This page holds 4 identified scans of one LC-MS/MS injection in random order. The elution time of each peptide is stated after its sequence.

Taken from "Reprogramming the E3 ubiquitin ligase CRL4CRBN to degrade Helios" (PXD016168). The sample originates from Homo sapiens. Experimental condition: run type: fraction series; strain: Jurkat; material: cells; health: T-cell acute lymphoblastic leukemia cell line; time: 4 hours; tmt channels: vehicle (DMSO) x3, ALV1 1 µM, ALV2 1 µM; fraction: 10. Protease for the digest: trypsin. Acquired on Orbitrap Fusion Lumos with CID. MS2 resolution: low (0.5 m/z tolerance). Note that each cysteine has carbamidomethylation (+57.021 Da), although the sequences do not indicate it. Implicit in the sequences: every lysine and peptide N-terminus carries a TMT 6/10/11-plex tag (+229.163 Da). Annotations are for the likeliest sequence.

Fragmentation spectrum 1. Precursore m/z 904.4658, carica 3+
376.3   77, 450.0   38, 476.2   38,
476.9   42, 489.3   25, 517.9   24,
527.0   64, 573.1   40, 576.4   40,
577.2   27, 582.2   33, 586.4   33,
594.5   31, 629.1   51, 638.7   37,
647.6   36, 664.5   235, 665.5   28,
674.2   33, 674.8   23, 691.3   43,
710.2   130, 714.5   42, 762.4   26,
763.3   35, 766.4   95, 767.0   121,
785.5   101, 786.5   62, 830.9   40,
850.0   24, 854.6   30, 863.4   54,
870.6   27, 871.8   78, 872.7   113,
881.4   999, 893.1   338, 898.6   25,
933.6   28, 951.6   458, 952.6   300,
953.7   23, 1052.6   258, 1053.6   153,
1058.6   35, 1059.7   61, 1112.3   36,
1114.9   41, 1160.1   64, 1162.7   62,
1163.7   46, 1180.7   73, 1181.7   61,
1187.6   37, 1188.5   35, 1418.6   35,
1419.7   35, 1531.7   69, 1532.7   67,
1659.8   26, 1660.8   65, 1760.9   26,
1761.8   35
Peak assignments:
y1	376.3
y2	489.3
y3	576.4
y5	854.6
y6	951.6
y7	1052.6
y7(2+)	527.0
y8	1180.7
y9(2+)	647.6
b3	586.4
b4	714.5
b5	785.5
b6	898.6
b7	1058.6
b8	1187.6
b10	1418.6
b10(2+)	710.2
b11	1531.7
b11(2+)	766.4
b12	1659.8
b13	1760.9
b13(2+)	881.4
y6-H2O	933.6
y8-H2O	1162.7
a6	870.6
b5 13C	786.5
y6 13C	952.6
y7 13C	1053.6
y8 13C	1181.7
b8 13C	1188.5
b10 13C	1419.7
b11 13C	1532.7
b13 13C	1761.8
First choice: ENIQALCECALQTPYDSLK
Probability: 99%
RT: 175.4 min

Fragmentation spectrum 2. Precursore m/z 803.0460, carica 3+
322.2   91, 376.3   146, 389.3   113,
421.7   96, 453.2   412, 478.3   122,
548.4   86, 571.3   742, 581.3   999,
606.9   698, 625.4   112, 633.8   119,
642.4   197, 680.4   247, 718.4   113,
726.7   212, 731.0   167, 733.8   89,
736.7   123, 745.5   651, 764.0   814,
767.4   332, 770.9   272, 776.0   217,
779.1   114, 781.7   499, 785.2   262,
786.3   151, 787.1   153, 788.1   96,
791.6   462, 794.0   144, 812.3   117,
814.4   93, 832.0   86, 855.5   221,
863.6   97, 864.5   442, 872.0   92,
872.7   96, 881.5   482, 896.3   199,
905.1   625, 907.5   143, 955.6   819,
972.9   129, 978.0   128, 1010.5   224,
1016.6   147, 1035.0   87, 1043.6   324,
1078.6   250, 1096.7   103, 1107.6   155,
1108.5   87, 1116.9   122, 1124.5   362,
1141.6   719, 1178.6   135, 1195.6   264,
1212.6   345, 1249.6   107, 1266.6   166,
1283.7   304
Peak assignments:
y2	322.2
y3	453.2
y4	581.3
y5	680.4
y6	767.4
y7	881.5
y8	1010.5
y9	1124.5
y10	1195.6
y11	1266.6
y12(2+)	726.7
y14(2+)	832.0
y15(2+)	896.3
b4	745.5
b6	955.6
b7	1141.6
b8	1212.6
b9	1283.7
b9(2+)	642.4
b11(2+)	764.0
b13(2+)	864.5
b15(2+)	978.0
b16(2+)	1043.6
y10-NH3	1178.6
y11-NH3	1249.6
b13-H2O(2+)	855.5
b14-H2O(2+)	905.1
First choice: EEEQPLWAANENSVQMM[+15.9949]R
Probability: 90%
Alternatives: EEEQPLWAANENSVQM[+15.9949]MR (5%)
RT: 88.8 min

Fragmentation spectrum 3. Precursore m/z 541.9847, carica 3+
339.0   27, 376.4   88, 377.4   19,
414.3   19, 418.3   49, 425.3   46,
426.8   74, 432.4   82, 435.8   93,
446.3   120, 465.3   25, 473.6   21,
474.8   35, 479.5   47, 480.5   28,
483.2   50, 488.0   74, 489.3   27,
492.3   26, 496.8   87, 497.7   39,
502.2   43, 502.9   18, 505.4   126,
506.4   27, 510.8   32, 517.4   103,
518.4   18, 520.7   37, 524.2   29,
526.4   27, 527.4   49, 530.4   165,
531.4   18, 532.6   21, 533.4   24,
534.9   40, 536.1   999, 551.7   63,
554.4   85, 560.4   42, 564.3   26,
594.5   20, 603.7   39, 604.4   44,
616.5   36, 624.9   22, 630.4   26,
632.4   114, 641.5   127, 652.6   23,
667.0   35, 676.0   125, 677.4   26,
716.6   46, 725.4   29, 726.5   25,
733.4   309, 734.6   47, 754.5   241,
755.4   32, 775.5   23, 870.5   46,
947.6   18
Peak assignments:
y4	418.3
y5	517.4
y6	632.4
y7	733.4
y8	870.5
y8(2+)	435.8
y9(2+)	492.3
b2	414.3
b3	527.4
b4	641.5
b5	754.5
b6(2+)	446.3
b7(2+)	496.8
b8(2+)	554.4
b11(2+)	676.0
parent-H2O(3+)	536.1
y5 13C	518.4
y7 13C	734.6
b5 13C	755.4
First choice: ALLNLHTDVGSVR
Probability: 99%
RT: 82.4 min

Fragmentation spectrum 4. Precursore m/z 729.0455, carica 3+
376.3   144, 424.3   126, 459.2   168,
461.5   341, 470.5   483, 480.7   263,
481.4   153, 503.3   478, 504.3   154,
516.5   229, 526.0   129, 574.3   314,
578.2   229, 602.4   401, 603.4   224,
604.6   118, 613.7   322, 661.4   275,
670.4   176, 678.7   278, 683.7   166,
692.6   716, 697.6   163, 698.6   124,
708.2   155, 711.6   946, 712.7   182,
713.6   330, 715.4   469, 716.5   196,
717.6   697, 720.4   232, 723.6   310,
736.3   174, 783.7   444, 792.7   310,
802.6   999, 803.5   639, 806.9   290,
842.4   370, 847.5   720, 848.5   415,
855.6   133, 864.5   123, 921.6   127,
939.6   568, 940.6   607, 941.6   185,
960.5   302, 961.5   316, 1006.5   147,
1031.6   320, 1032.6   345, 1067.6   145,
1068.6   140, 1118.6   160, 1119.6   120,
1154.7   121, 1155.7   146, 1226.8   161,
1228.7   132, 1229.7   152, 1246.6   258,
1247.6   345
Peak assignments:
y4	503.3
y5	602.4
y6	715.4
y7	802.6
y8	939.6
y8(2+)	470.5
y9	1067.6
y10	1154.7
y10(2+)	578.2
y11(2+)	613.7
y14(2+)	806.9
y16(2+)	921.6
b2	459.2
b3	574.3
b4	661.4
b5	847.5
b6	960.5
b7	1031.6
b7(2+)	516.5
b8	1118.6
b9	1246.6
b10(2+)	692.6
b12(2+)	792.7
b13(2+)	842.4
b9-H2O	1228.7
b15-H2O(2+)	940.6
y4 13C	504.3
y6 13C	716.5
y7 13C	803.5
b5 13C	848.5
b8 13C	1119.6
First choice: NDDSWLASQHSLVSQLR
Probability: 99%
RT: 106.9 min